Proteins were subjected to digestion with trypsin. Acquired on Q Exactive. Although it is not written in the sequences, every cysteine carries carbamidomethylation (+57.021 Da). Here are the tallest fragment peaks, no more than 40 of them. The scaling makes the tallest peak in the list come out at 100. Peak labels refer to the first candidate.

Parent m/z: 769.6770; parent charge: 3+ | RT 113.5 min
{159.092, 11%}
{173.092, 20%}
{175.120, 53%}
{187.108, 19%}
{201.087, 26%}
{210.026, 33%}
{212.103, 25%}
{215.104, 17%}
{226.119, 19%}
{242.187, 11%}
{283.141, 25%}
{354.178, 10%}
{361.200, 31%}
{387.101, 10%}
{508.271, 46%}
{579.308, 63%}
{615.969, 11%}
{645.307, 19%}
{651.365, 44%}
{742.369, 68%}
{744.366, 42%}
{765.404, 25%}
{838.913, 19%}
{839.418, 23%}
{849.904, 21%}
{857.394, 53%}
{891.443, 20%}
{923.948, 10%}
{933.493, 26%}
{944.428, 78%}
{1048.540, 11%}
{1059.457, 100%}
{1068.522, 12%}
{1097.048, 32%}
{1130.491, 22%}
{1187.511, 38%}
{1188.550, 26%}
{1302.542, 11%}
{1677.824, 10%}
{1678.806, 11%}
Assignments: 175.12 y1 +R | 361.20 y2 +W | 508.27 y3 +F | 579.31 y4 +A | 742.37 y5 +Y | 857.39 y6 +D | 944.43 y7 +S | 1059.46 y8 +D | 1130.49 y9 +A | 1187.51 y10 +G | 1302.54 y11 +D | 242.19 b2 +IK | 645.31 b5 +QCD | 744.37 b6 +V | 891.44 b7 +F | 187.11 internal DV-CO | 215.10 internal DV | 159.09 W immonium
Best match: IKQCDVFNDGADSDYAFWR (prob. 99%)
Elemental formula: C102H143N27O33S
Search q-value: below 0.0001